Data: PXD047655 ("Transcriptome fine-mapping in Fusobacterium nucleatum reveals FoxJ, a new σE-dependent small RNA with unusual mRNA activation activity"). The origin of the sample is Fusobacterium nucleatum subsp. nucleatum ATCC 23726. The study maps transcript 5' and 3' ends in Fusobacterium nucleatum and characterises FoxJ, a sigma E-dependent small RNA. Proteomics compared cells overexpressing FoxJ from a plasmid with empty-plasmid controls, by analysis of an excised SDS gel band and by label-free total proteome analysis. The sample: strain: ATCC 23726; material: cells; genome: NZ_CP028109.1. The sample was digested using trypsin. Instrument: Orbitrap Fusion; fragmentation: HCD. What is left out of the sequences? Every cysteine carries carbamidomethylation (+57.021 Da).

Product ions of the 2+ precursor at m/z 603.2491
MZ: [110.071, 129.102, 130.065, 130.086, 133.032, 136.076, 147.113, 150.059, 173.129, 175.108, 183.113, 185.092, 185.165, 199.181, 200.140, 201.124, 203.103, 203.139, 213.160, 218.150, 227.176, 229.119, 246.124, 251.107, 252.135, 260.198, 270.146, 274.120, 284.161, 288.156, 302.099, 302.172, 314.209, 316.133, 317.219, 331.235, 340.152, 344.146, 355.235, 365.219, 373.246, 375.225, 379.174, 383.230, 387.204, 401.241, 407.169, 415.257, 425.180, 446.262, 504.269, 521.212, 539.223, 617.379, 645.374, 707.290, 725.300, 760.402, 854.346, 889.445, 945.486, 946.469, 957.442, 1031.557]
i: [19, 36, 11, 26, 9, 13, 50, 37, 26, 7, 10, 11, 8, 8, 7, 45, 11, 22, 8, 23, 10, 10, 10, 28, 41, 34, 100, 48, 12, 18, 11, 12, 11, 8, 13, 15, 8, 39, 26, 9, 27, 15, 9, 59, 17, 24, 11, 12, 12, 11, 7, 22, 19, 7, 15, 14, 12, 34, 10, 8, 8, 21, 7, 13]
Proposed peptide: ESAHNWETTM, probability 90%
PTMs: none | Formula: C50H72N14O19S | Precursor mass error: +1.5 ppm | Explained intensity: 15% | Bond coverage: 6 of 9 | Protein: Lipoprotein (HMPREF0397_1998, D5RFL3) | Position in protein: 36-45 | Species: Fusobacterium nucleatum | Observed mass: 1204.484 Da | Termini: one end was not made by the enzyme | Order not shown by the fragments: E1-H4
Ions assigned: 110.071 Imm-H | 150.059 y1+ | 251.107 y2+ | 407.169 b4-H2O+ | 425.180 b4+ | 521.212 b5-H2O+ | 539.223 b5+ | 707.290 b6-H2O+ | 725.300 b6+ | 854.346 b7+